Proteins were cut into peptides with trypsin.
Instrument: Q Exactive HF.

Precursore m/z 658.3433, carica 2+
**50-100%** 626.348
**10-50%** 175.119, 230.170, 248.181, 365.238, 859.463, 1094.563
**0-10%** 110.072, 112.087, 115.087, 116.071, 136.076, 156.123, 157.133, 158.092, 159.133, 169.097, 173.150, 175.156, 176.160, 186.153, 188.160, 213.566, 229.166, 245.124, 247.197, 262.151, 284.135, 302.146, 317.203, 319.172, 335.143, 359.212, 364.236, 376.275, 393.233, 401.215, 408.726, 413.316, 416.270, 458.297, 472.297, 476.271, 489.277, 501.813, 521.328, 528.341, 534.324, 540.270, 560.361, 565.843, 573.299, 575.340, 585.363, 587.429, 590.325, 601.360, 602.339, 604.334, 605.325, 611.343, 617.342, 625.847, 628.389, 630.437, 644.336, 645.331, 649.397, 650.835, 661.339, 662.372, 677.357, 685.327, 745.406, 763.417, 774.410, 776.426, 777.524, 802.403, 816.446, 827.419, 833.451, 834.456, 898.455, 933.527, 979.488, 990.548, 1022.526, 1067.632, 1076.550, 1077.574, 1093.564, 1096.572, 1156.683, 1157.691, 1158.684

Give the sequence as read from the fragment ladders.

Neutral precursor mass: 1314.672 Da, from m/z 658.3433 at charge 2+.

y series, C-terminal end first, starting from the mass of water plus a proton (19.018):
y1 175.119: +156.101 = R
y2 262.151: +87.032 = S
y3 319.172: +57.021 = G
y5 489.277: +170.105 = a gap, perhaps A + V, or G + L/I
y6 590.325: +101.048 = T
y7 677.357: +87.032 = S
y8 776.426: +99.069 = V
From the last y ion to the whole peptide (MH+): 539.25 = a gap, perhaps M(+15.99) + Y, after taking off the terminal +229.16

Stepping through the b ions from the N-terminus, beginning from a proton (1.007):
b1 393.233: +392.226 = Y with the terminal +229.16
b2 540.270: +147.037 = M(+15.99)
b ion 827.419: +287.149 = a gap, perhaps M + R
b ion 898.455: +71.036 = A

b 898.455 plus y 319.172 differs from the neutral mass plus two protons by 99.06 = V

(+229.16)-YM(+15.99)VSTAVGSR, calculated mass 1314.680 Da, is the peptide that was matched.

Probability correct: 99%
Explained peaks:
175.119 → y1
262.151 → y2
319.172 → y3
489.277 → y5
590.325 → y6
677.357 → y7
776.426 → y8
393.233 → b1
540.270 → b2
827.419 → b5
898.455 → b6
158.092 → y1-17
245.124 → y2-17
302.146 → y3-17
401.215 → y4-17
573.299 → y6-17
859.463 → y9-64
476.271 → b2-64
575.340 → b3-64
662.372 → b4-64
763.417 → b5-64
834.456 → b6-64
933.527 → b7-64
990.548 → b8-64
1077.574 → b9-64
365.238 → a1
611.343 → a3
626.348 → precursor-64^2+
112.087 → R-17 immonium
136.076 → Y immonium
230.170 → cleaved tag